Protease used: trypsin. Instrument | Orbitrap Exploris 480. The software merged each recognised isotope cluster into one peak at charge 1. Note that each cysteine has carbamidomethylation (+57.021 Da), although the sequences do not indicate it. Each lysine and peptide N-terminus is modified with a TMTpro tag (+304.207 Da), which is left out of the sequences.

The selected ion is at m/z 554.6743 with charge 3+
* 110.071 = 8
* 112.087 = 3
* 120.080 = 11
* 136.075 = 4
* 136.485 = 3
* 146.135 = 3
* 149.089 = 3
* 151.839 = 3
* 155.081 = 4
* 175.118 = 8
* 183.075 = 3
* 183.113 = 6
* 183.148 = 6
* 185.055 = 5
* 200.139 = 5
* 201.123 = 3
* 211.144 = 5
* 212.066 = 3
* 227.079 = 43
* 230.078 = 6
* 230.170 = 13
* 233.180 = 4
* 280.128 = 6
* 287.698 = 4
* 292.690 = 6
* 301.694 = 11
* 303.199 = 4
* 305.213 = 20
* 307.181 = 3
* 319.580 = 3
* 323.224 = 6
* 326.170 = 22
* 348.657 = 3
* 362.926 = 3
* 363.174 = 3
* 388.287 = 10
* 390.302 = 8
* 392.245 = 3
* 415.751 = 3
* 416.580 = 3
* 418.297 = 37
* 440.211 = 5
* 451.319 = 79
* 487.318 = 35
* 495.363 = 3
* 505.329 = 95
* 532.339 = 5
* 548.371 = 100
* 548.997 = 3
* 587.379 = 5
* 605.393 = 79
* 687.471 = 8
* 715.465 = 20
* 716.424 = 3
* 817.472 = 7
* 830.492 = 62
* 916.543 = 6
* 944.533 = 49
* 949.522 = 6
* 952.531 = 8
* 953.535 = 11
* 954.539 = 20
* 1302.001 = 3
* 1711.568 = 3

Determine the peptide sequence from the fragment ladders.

The precursor ion at m/z 554.6743 carries charge 3+, so its neutral mass is 1661.001 Da.

The y-ion series, read from the C-terminus, with a start of 19.018 (water plus a proton):
y1 451.319: +432.301 = K(+304.21)
y2 548.371: +97.052 = P
y3 605.393: +57.022 = G
Interval from the last y ion to the full peptide (MH+): 1056.62 = a gap, left open

With a proton (1.007) as the starting point, the b ladder from the N-terminus reads:
b1 418.297: +417.290 = L/I with the terminal +304.21
b2 505.329: +87.032 = S
b4 715.465: +210.136 = a gap that fits L/I + P (order open)
b5 830.492: +115.027 = D
b6 944.533: +114.041 = N

Between the cleavages of b 944.533 and y 605.393, by the precursor mass: 113.09 = L/I

Reading, N- to C-terminus: LS<gap 210.136>DNLGPK (unresolved stretches are given as masses). Mass does not tell L from I, so L stands for either.

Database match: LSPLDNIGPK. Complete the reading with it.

210.136 Da is PL, whose residues add up to 210.137.
Peptide mass: 1661.001 Da (calculated).

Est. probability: 99%
Fragment matches: int GP at 155.081, int PL-CO at 183.148, int PL at 211.144, int DN at 230.078, y3²⁺ at 303.199, whole tag at 305.213, int PLD at 326.170, a1 at 390.302, b1 at 418.297, int PLDN at 440.211, y1 at 451.319, b2-H2O at 487.318, b2 at 505.329, y2 at 548.371, parent-NH3³⁺ at 548.997, y3-H2O at 587.379, y3 at 605.393, a4 at 687.471, b4 at 715.465, b5 at 830.492, a6 at 916.543, b6 at 944.533